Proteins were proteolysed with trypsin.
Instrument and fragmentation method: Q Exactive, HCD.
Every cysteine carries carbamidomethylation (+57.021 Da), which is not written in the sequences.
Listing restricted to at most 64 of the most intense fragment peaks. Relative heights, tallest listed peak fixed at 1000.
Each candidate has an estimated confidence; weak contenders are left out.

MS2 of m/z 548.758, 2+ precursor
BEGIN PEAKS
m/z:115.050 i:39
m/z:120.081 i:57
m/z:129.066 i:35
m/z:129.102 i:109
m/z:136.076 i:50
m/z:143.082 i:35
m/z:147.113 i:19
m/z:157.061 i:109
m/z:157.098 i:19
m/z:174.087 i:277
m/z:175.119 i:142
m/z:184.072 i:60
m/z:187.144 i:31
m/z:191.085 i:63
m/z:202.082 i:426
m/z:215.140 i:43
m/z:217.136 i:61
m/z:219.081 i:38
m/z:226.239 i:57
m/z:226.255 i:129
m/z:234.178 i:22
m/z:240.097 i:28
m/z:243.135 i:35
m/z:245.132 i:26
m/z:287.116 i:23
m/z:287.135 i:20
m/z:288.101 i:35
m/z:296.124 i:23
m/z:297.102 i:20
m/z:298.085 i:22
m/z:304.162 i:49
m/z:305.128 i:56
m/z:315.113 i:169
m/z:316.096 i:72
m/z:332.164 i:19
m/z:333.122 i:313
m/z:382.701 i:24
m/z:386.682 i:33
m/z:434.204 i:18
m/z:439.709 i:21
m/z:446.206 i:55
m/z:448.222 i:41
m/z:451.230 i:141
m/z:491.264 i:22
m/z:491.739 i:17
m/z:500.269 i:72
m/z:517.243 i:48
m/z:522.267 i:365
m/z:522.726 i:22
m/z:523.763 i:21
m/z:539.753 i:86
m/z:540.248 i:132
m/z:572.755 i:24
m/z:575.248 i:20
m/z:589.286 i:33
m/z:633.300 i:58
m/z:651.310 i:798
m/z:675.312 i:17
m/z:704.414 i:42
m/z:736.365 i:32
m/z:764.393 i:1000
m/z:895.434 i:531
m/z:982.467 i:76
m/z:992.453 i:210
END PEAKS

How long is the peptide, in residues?
9 amino acid residues.

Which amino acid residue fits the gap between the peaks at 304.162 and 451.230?
Measured gap 147.068 versus residue mass 147.068: a match to phenylalanine (F).

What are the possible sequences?
NSMLEAFER (confidence 99%)

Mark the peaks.
120.081: Imm-F
174.087: a2
175.119: y1
184.072: b2-H2O
191.085: internal-SM-CO
202.082: b2
215.140: internal-LE-CO
217.136: internal-ML-CO
219.081: internal-SM
243.135: internal-LE
245.132: internal-ML
287.135: y2-NH3
304.162: y2
305.128: a3
315.113: b3-H2O
316.096: b3-NH3
332.164: internal-SML
333.122: b3
382.701: y6 2+
434.204: y3-NH3
439.709: y7-NH3 2+
446.206: b4
448.222: y7 2+
451.230: y3
491.739: y8 2+
522.267: y4
539.753: p-H2O 2+
540.248: p-NH3 2+
575.248: b5
633.300: y5-H2O
651.310: y5
764.393: y6
895.434: y7
982.467: y8

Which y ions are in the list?
y1, y2, y3, y4, y5, y6, y7 and y8.